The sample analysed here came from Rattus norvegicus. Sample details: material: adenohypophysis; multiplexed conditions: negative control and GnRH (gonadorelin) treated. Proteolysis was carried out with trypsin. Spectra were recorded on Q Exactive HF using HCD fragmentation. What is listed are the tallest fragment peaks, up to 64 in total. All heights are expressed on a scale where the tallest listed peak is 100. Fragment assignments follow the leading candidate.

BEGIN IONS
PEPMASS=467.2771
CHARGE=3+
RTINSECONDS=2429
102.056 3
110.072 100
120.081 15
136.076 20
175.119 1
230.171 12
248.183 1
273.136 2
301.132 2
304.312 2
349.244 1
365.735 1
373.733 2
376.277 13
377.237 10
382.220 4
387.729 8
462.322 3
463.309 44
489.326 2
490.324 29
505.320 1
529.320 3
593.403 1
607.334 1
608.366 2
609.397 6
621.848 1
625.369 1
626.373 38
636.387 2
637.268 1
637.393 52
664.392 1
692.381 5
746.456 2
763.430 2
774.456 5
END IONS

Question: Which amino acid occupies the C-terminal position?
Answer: Lysine [K].

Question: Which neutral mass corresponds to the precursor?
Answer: Neutral mass = 3 × (m/z − 1.00728) = 1398.809 Da.

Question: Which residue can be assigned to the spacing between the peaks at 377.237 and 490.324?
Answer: Gap: 113.087 | Match: leucine or isoleucine (L/I) | Residue mass: 113.084

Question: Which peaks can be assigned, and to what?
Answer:
376.277 y1
463.309 y2
626.373 y3
763.430 y4
382.220 y4 2+
377.237 b1
490.324 b2
637.393 b3
774.456 b4
387.729 b4 2+
608.366 y3-H2O
349.244 a1
609.397 a3
746.456 a4
273.136 internal-HY-CO
301.132 internal-HY
110.072 immonium H
120.081 immonium F
136.076 immonium Y
230.171 intact tag

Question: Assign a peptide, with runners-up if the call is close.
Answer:
* (+229.16)-FLFHYSK(+229.16) (prob. 0.99)

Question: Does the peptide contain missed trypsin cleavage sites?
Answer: Zero.